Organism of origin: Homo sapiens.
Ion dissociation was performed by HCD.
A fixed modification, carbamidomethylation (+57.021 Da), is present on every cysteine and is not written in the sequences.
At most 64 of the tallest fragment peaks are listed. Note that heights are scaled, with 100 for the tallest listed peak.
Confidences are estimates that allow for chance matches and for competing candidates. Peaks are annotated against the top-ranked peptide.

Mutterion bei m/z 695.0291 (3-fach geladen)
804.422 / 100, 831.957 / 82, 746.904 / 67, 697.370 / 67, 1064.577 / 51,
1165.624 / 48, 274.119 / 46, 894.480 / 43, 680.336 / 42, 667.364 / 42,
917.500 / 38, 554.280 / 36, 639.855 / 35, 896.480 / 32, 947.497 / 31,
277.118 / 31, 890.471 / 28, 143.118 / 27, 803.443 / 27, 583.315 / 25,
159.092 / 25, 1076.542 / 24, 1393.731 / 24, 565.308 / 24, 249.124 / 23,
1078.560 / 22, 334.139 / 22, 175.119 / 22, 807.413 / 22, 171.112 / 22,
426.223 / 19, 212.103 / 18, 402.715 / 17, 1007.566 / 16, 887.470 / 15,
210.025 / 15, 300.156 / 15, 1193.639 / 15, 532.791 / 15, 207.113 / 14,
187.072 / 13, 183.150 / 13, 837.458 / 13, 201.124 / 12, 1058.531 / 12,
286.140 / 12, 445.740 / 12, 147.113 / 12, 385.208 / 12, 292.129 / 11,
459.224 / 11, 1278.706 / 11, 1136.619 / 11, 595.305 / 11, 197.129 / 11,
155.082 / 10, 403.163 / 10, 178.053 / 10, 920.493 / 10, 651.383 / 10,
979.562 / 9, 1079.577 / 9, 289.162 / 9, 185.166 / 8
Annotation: y1 at 175.119 | y2 at 289.162 | y3 at 426.223 | y4 at 554.280 | y5 at 667.364 | y6 at 804.422 | y6 2+ at 402.715 | y7 at 917.500 | y8 at 1064.577 | y8 2+ at 532.791 | y9 at 1165.624 | y9 2+ at 583.315 | y10 at 1278.706 | y10 2+ at 639.855 | y11 at 1393.731 | y11 2+ at 697.370 | y12 2+ at 746.904 | y13 2+ at 803.443 | y14 2+ at 831.957 | y15 2+ at 896.480 | b3 at 292.129 | y15-H2O 2+ at 887.470 | b3-H2O at 274.119 | b4-H2O at 403.163 | int GL-CO at 143.118 | int GL at 171.112 | int EG at 187.072 | int TF at 249.124 | int FE at 277.118 | int EGL at 300.156 | int FEG at 334.139 | int GLVN[Deamidated] at 385.208
Putative peptide: GSFEGLVN[Deamidated]LTFIHLQHNR (99%)
Modifications: deamidation on N8
Monoisotopic mass: 2082.0647 Da
Share of listed intensity explained: 66%
Cleavages seen: 15 of 17
Protein: Lumican (LUM, P51884)
Location: 153-170
Neutral mass: 2082.065 Da
Order taken from the database: G1-F3